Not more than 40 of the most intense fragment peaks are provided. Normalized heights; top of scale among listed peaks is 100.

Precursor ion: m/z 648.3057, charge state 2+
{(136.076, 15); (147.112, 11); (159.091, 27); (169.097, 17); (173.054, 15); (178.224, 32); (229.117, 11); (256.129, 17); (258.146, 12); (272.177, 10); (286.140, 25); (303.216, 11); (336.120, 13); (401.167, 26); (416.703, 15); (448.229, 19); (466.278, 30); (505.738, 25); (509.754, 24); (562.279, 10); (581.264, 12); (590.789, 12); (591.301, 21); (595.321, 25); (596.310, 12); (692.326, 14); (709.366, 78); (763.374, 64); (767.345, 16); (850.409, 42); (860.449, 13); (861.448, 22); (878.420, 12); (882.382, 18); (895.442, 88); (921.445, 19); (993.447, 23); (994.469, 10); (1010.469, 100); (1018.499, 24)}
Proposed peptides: {"DGLN[Deamidated]WNEYRK": "secure"}
Modifications: deamidation on N4; Formula: C57H82N16O19; Theoretical neutral mass: 1294.5942 Da; Cleavages seen: 9 of 9; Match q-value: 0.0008; Measured neutral mass: 1294.597 Da; Stretches of unproven order: none
Explained peaks:
136.076 imm Y
147.112 y(1)+
159.091 imm W
173.054 b(2)+
229.117 internal-LN[Deamidated]
258.146 a(3)+
286.140 b(3)+
303.216 y(2)+
401.167 b(4)+
448.229 y(6)++
466.278 y(3)+
505.738 y(7)++
562.279 y(8)++
590.789 y(9)++
595.321 y(4)+
692.326 y(5)-NH3+
709.366 y(5)+
878.420 y(6)-NH3+
895.442 y(6)+
993.447 y(7)-NH3+
1010.469 y(7)+

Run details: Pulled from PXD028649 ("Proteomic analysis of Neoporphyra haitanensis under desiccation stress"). The sample was sourced from Pyropia haitanensis. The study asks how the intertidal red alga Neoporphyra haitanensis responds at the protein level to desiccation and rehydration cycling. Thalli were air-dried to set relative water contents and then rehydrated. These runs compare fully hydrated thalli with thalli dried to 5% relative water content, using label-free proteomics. Conditions of this sample: material: thalli; treatment: desiccation to 5% relative water content. The digestion used trypsin. Fragmentation by HCD; spectra measured on Orbitrap Fusion Lumos.